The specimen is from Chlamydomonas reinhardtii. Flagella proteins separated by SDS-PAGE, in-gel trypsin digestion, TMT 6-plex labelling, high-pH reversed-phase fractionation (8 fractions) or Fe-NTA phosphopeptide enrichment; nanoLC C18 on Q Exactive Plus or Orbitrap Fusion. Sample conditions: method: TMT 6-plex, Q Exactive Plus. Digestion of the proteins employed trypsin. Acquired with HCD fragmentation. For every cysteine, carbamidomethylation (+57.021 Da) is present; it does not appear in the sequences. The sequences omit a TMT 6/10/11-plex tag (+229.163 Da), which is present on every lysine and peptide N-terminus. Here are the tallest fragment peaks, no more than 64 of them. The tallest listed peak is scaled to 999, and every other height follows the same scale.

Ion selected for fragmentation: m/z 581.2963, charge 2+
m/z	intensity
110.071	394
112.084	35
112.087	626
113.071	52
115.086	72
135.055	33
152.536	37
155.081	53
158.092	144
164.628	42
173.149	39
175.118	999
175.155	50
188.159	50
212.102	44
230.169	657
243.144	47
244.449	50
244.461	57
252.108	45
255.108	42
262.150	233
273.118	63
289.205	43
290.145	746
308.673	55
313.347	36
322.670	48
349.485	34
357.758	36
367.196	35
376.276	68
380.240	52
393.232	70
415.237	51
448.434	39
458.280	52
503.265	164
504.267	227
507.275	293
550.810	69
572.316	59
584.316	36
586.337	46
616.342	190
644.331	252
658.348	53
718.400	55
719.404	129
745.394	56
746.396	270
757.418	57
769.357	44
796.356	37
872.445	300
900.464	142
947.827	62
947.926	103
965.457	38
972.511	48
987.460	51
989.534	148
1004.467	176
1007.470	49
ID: YNHLDDR, very strong
Elemental formula: C47[13C]4H77N14[15N]O16 | Monoisotopic mass: 1160.5777 Da | Precursor mass error: +0.3 ppm | Intensity explained: 58% | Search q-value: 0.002
Peak annotations:
H immonium 110.07
R-NH3 immonium 112.09
y1-NH3 158.09
y1 175.12
whole tag 230.17
internal NH 252.11
y2-NH3 273.12
y2 290.15
b1 393.23
b2 507.28
a3 616.34
b3 644.33
b4 757.42
y6 769.36
b5 872.45